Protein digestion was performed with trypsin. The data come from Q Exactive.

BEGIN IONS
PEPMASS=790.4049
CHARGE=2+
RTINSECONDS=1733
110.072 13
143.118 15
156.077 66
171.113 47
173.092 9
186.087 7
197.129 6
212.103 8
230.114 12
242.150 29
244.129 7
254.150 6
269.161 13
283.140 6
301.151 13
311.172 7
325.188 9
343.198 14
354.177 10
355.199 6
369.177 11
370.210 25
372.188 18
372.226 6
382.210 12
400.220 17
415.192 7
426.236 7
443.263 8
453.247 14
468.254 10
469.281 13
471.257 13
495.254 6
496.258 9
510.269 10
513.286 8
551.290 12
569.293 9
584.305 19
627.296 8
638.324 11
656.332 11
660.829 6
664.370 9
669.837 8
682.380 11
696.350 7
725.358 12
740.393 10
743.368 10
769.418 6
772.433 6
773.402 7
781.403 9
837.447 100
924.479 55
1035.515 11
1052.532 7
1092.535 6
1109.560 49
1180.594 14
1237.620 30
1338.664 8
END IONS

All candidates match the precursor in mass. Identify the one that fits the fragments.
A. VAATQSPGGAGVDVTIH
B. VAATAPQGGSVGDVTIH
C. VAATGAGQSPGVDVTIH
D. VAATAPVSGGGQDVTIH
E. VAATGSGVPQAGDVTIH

Answer: C

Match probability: 0.99
Peak labels: 156.08 y1 +H, 269.16 y2 +I, 370.21 y3 +T, 469.28 y4 +V, 584.31 y5 +D, 740.39 y7 +GV, 837.45 y8 +P, 924.48 y9 +S, 1052.53 y10 +Q, 1109.56 y11 +G, 1180.59 y12 +A, 1237.62 y13 +G, 1338.66 y14 +T, 669.84 y14++, 171.11 b2 +VA, 242.15 b3 +A, 343.20 b4 +T, 400.22 b5 +G, 471.26 b6 +A, 656.33 b8 +GQ, 743.37 b9 +S, 1035.52 y10-NH3, 1092.54 y11-NH3, 660.83 y14-H2O++, 696.35 y15-H2O++, 325.19 b4-H2O, 382.21 b5-H2O, 453.25 b6-H2O, 510.27 b7-H2O, 638.32 b8-H2O, 725.36 b9-H2O, 143.12 a2, 372.23 a5, 443.26 a6, 781.40 p-H2O++, 173.09 internal-AT, 186.09 internal-GQ, 212.10 internal-ATG-H2O, 230.11 internal-ATG, 244.13 internal-AAT, 254.15 internal-PGV, 301.15 internal-AATG, 369.18 internal-PGVD, 569.29 internal-PGVDVT, 110.07 H immonium